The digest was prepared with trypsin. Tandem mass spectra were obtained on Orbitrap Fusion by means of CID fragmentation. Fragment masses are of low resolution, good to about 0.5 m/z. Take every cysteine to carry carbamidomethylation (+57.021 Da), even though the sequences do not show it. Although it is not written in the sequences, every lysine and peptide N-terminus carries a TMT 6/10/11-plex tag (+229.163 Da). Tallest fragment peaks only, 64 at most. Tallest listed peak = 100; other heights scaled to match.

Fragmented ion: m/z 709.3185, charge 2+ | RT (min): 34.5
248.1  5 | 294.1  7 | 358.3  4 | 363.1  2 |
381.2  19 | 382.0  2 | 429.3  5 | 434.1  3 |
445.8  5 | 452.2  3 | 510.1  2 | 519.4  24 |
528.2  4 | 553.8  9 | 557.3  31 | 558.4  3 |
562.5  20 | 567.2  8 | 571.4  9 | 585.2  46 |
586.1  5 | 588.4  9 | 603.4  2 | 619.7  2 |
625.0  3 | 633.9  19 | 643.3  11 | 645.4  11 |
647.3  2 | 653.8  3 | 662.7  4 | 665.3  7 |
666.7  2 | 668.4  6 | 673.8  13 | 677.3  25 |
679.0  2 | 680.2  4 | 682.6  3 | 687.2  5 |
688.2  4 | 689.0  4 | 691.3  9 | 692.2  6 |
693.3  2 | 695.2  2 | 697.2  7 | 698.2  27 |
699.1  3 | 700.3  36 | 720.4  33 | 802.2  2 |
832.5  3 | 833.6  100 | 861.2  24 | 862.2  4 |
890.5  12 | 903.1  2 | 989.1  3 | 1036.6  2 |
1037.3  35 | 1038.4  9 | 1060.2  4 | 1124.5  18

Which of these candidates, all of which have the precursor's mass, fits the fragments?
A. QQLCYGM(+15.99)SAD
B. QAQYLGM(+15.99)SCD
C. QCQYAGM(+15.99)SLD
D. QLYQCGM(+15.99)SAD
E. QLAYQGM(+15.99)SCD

B, which is QAQYLGM(+15.99)SCD.

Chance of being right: 99%
Ions assigned:
ion	m/z
y2	294.1
b1	358.3
y3	381.2
y3 iso1	382.0
b2	429.3
y4	528.2
b3	557.3
b3 iso1	558.4
y5-H2O	567.2
y5	585.2
y5 iso1	586.1
y6-H2O	680.2
y6	698.2
y6 iso1	699.1
p-H2O(2+)	700.3
b4	720.4
b5	833.6
y7	861.2
y7 iso1	862.2
b6	890.5
b7	1037.3
b7 iso1	1038.4
b8	1124.5